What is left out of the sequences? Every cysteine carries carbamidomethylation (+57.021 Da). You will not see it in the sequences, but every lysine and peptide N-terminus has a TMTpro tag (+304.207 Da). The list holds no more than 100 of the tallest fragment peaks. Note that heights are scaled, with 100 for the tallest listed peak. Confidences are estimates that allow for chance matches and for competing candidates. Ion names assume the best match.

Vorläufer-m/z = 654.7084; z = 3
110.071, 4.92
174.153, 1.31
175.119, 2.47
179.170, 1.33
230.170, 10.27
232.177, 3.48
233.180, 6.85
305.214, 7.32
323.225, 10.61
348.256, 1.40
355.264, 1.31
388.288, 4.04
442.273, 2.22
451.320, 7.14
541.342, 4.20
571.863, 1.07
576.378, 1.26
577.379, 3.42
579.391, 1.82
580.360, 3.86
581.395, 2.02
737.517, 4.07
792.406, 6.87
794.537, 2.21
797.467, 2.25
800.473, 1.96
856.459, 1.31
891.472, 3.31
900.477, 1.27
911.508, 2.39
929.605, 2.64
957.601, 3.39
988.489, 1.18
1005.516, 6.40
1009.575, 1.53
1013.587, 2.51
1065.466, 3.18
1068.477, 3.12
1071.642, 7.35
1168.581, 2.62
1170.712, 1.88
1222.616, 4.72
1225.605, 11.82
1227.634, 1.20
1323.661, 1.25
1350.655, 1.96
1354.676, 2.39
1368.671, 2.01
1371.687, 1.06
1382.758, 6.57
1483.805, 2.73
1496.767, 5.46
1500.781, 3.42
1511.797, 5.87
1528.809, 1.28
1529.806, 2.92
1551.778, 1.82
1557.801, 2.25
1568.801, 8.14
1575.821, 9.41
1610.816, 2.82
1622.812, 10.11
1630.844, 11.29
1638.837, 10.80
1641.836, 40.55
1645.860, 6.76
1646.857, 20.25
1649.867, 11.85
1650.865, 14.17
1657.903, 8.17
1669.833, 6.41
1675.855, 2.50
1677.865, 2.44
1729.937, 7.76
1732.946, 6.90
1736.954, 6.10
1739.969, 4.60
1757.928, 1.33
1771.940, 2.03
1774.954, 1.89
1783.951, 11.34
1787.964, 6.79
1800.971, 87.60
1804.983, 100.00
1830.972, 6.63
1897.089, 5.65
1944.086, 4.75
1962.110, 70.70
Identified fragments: {"parent": 1962.11, "y(8)": 1225.61, "b(4)": 1071.64, "whole tag": 305.21, "y(1)": 451.32, "y(4)": 792.41, "b(7)": 1382.76, "y(6)": 1005.52, "b(8)": 1511.80, "b(1)": 737.52, "y(2)": 580.36, "b(3)": 957.60, "y(5)": 891.47, "a(8)": 1483.81, "a(3)": 929.61, "y(7)": 1168.58, "b(2)": 794.54, "b(5)": 1170.71, "y(6)-NH3": 988.49}
ID: KGYNVN(-nh3)DEK, toss-up
Precursor neutral mass: 1961.103 Da

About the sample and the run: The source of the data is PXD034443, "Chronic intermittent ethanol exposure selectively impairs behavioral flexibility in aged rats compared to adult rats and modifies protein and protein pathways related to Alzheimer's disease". Sample origin: Rattus norvegicus. Conditions of this sample: material: hippocampus; time: aged (70 weeks old at start); tmt mix: ethanol gavage and water gavage rats; fraction: 7. Proteins were digested with trypsin. The instrument in this experiment was Q Exactive HF.